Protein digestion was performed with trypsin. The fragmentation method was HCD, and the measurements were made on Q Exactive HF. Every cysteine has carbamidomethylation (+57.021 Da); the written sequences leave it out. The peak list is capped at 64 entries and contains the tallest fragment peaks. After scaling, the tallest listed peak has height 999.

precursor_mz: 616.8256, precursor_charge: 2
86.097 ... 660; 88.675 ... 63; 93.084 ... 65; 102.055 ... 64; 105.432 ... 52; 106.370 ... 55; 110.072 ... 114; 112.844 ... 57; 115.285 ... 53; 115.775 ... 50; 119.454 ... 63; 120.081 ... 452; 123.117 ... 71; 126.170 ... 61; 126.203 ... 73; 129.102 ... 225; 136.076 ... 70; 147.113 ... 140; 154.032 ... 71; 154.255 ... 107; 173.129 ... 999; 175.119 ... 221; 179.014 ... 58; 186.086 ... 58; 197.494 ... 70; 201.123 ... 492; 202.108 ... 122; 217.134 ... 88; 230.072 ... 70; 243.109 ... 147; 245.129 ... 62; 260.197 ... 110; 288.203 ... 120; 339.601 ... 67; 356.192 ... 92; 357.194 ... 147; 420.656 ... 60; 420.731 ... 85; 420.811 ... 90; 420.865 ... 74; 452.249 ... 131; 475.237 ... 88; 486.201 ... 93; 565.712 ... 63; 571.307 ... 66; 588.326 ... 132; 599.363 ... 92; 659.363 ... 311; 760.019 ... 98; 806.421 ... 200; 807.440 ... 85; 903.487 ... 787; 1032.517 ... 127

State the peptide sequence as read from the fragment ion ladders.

For the precursor at m/z 616.8256 in charge state 2+, the neutral mass is 1231.637 Da.

y series, C-terminal end first, starting from the mass of water plus a proton (19.018):
y1 175.119: +156.101 = R
y3 475.237: +300.118 = tentatively H + Y, or N + W, order unknown
y4 588.326: +113.089 = L/I
y5 659.363: +71.037 = A
y6 806.421: +147.058 = F
y7 903.487: +97.066 = P
y8 1032.517: +129.030 = E
Beyond the last y ion, up to the whole peptide (MH+): 200.13 = tentatively L/I + S, or T + V, order unknown

So far the sequence reads [gap 200.13]EPFAL[gap 300.118]R, with masses in place of the unread parts. Read L as L or I.

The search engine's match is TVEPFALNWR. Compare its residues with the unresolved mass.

TV weighs 200.116, for the gap of 200.13.
NW weighs 300.122, for the gap of 300.118.
Whole peptide: calculated 1231.635 Da, measured 1231.637.

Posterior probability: 0.99
Annotated peaks: 86.097 is immonium L/I | 102.055 is immonium E | 120.081 is immonium F | 173.129 is a2 | 175.119 is y1 | 201.123 is b2 | 217.134 is int(PF-CO) | 245.129 is int(PF) | 452.249 is y7²⁺ | 475.237 is y3 | 571.307 is y4-NH3 | 588.326 is y4 | 659.363 is y5 | 806.421 is y6 | 903.487 is y7 | 1032.517 is y8